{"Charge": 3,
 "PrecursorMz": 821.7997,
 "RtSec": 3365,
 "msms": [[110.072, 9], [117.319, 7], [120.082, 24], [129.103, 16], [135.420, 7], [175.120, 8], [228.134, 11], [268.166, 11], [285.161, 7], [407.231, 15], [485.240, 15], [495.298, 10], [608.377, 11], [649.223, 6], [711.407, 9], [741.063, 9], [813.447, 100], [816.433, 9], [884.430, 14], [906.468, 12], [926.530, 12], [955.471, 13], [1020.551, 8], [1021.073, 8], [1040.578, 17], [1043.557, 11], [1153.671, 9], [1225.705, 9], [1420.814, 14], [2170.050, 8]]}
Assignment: NGLEAILNFAPVALNLPEGIEIR
Est. probability: 0.90
Mods: none
Calculated mass: 2462.3533 Da
Precursor error: +9.7 ppm
Intensity explained: 71%
Bonds covered: 9 of 22
Identified fragments: 813.447 -> y7; 120.082 -> immonium F; 1040.578 -> y9; 407.231 -> y7^2; 485.240 -> b5; 1420.814 -> y13; 955.471 -> b9-NH3; 926.530 -> y8; 608.377 -> internal PVALNL; 268.166 -> internal APV; 228.134 -> internal LN; 1043.557 -> b10; 495.298 -> internal PVALN; 1153.671 -> y10; 711.407 -> b7; 175.120 -> y1; 285.161 -> b3

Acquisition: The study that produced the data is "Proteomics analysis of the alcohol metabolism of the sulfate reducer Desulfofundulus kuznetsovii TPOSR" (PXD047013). This sample is of Desulfofundulus sp. TPOSR origin. Experimental condition: strain: TPOSR (DSM 110707); genome: GCF_011393055.1; material: cells; treatment: lactate (20 mM) as electron donor; time: mid-exponential phase. The peptides result from digestion with trypsin. Spectra from Orbitrap Exploris 480, fragmentation method HCD.